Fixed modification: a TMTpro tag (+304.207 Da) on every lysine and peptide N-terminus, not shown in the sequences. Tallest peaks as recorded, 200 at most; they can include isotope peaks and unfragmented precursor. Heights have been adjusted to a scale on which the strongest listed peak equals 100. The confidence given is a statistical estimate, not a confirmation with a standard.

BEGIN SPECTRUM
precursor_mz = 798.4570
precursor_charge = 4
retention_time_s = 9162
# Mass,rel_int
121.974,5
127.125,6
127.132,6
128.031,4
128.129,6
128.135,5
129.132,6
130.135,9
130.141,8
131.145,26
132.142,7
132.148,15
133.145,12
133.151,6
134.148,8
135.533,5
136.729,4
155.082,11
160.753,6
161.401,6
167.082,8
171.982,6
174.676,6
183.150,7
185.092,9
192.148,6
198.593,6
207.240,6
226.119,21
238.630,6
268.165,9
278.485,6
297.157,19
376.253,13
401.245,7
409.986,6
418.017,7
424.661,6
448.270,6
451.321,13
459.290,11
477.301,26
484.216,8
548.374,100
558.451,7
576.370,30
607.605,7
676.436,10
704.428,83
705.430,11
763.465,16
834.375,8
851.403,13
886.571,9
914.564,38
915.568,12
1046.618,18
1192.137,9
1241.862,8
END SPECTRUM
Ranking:
* ATVQPLPQAAGPSNQPGLLPSVSQPK (very likely, 90%)
Mods: only the fixed ones
Elemental formula: C130[13C]14H238N34[15N]4O42
Monoisotopic mass: 3189.8007 Da
Precursor mass error: -0.6 ppm
Matched intensity: 78%
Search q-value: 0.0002
Species: Mus musculus
Precursor neutral mass: 3189.799 Da
Residues whose order the peaks leave open: P5-L6, P7-L19, P20-V22
Ions assigned:
- 548.37: y2
- 704.43: b4
- 914.56: b6
- 576.37: b3
- 131.15: tag reporter
- 477.30: b2
- 226.12: internal QP
- 297.16: internal PQA
- 1046.62: y7
- 763.47: y4
- 132.15: tag reporter
- 451.32: y1
- 376.25: b1
- 915.57: b6 iso1
- 133.15: tag reporter
- 155.08: internal GP
- 459.29: b2-H2O
- 705.43: b4 iso1
- 676.44: y3
- 886.57: a6
- 268.17: internal PGL
- 130.14: tag reporter
- 185.09: internal PS
- 167.08: internal PS-H2O
- 134.15: tag reporter
- 130.14: tag reporter
- 132.14: tag reporter
- 128.13: tag reporter
- 129.13: tag reporter
- 127.13: tag reporter
- 133.15: tag reporter
- 127.13: tag reporter
- 128.14: tag reporter

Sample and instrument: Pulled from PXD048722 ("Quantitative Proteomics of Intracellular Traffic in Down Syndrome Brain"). Sample from Mus musculus. The protein sample was treated with trypsin for digestion. The instrument in this experiment was Orbitrap Fusion.